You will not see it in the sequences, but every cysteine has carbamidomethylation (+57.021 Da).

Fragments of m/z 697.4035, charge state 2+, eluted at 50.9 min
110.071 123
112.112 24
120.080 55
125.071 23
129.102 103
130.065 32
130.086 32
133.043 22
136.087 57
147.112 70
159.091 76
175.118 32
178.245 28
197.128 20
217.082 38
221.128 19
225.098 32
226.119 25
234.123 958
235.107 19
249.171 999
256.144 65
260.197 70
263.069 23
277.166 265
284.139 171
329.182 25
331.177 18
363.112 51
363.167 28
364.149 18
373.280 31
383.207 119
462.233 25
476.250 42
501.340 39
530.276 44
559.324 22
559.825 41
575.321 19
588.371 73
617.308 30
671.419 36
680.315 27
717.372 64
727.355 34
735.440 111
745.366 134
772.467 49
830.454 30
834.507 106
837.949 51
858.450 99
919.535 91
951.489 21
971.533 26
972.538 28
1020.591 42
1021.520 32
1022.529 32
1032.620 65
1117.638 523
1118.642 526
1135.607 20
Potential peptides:
  [+26.0157]-LHPWVFSGAILK - 90%
Explained peaks:
mz,ion
249.171,a2
1118.642,y10 isotope
1117.638,y10
277.166,b2
284.139,int. PW
110.071,H immonium
383.207,int. PWV
735.440,y7
834.507,y8
129.102,y1-H2O
159.091,W immonium
588.371,y6
147.112,y1
260.197,y2
256.144,int. PW-CO
120.080,F immonium
530.276,int. PWVF
1020.591,y9
501.340,y5
130.086,y1-NH3
1022.529,b9 isotope
1021.520,b9
373.280,y3
617.308,int. PWVFS
363.167,int. FSGA
329.182,int. SGAI
112.112,a1
559.324,y10++
235.107,int. FS

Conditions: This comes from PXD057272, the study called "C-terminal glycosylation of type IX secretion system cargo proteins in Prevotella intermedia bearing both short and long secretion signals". The sample was sourced from Prevotella intermedia ATCC 25611 = DSM 20706. Sample details: strain: ATCC 25611; medium: brain-heart infusion and tryptic soy broth with hemin, vitamin K and cysteine; time: 24 h growth. Digestion enzyme: trypsin. Spectra from Orbitrap Fusion Lumos.